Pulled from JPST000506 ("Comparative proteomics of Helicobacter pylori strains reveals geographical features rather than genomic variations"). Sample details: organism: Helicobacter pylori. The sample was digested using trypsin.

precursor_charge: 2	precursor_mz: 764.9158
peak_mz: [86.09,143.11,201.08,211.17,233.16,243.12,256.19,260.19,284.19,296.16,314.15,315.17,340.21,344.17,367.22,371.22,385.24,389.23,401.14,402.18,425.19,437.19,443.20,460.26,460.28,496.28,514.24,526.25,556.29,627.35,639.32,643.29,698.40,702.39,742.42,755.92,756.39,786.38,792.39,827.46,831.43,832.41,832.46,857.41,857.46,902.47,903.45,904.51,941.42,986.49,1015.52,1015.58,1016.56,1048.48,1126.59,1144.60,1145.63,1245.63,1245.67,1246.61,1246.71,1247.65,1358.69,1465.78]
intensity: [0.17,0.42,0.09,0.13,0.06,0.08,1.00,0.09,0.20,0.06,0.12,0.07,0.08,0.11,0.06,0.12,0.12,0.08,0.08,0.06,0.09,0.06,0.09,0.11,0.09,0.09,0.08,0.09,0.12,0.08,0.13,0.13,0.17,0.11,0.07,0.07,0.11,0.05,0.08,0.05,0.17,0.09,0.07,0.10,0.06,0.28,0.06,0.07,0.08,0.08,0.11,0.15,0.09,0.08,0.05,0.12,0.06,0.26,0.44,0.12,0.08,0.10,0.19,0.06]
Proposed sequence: (cam)-LLTELAELEAEIK (35%); (cam)-LLTELAEIEAEIK (35%)
Leucine and isoleucine cannot be told apart here.
Fragment matches for the first candidate:
y11	1245.67
y8	902.47
imm. L/I	86.09
y7	831.43
b6	698.40
y9	1015.58
y3-H2O	371.22
b3	385.24
y10	1144.60
y6	702.39
y2	260.19
y4	460.28
b4-H2O	496.28
y3	389.23
prec-H2O(2+)	755.92
b7	827.46
y10-H2O	1126.59